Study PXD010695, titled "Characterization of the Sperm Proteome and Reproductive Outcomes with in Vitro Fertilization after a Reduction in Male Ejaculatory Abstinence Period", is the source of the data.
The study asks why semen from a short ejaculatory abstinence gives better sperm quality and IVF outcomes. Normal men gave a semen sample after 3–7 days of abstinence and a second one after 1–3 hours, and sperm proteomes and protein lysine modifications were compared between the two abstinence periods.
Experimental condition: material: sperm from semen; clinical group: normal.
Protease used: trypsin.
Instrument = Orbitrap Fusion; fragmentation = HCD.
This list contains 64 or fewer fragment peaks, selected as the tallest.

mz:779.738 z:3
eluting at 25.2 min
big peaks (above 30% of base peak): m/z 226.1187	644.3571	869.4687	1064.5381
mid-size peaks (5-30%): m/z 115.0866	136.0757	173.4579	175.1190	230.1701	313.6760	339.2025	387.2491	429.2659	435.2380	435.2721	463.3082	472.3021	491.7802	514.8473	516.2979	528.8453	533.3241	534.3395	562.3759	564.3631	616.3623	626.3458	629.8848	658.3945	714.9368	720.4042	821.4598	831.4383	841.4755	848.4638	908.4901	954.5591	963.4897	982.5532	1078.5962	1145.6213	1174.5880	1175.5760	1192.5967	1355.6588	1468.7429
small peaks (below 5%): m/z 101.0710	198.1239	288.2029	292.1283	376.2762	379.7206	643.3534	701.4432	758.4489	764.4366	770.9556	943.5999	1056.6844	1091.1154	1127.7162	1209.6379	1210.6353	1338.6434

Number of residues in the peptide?
The peptide is 18 residues long.

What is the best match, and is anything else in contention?
[TMT6plex]-AQSQPQLYQTDQGEVFLR
Assignment confidence: 0.99

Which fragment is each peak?
175.1190 → y1 +R
288.2029 → y2 +L
435.2721 → y3 +F
534.3395 → y4 +V
720.4042 → y6 +GE
848.4638 → y7 +Q
963.4897 → y8 +D
1064.5381 → y9 +T
1192.5967 → y10 +Q
1355.6588 → y11 +Y
1468.7429 → y12 +L
429.2659 → b2 +[TMT6plex]-AQ
516.2979 → b3 +S
644.3571 → b4 +Q
869.4687 → b6 +PQ
982.5532 → b7 +L
1145.6213 → b8 +Y
831.4383 → y7-NH3
1174.5880 → y10-H2O
1175.5760 → y10-NH3
1338.6434 → y11-NH3
626.3458 → b4-H2O
616.3623 → a4
841.4755 → a6
954.5591 → a7
198.1239 → int(QP-CO)
226.1187 → int(QP)
292.1283 → int(YQ)
339.2025 → int(PQL)
101.0710 → imm Q
136.0757 → imm Y
230.1701 → intact tag

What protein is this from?
Schlafen-like protein 1 (SLFNL1, Q499Z3), residues 330 to 347.